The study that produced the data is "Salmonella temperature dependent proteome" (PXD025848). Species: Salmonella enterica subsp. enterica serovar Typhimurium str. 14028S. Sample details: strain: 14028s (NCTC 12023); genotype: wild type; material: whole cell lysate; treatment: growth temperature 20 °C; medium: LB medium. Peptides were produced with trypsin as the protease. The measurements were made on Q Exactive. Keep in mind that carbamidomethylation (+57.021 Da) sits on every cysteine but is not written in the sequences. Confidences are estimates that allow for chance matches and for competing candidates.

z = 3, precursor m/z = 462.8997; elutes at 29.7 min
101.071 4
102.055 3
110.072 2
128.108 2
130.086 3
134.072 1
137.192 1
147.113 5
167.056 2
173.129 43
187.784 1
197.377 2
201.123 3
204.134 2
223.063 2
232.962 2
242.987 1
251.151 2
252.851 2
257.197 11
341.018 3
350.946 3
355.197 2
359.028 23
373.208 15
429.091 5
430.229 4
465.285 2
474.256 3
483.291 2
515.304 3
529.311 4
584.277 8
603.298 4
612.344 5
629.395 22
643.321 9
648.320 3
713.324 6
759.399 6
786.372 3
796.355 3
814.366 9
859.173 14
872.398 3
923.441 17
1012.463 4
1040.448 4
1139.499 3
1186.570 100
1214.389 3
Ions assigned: 1186.570 -> y11, 173.129 -> a2, 373.208 -> y3, 643.321 -> y12^2+, 147.113 -> y1, 612.344 -> b6, 603.298 -> y5, 201.123 -> b2, 130.086 -> y1-NH3, 102.055 -> immonium E, 474.256 -> y4, 872.398 -> y8, 355.197 -> y3-H2O
Sequence: TVSRAPGDETPEK - near certain
PTMs: none
Calculated monoisotopic mass: 1385.6787 Da
Order taken from the database: S3-A5, G7-D8, P11-E12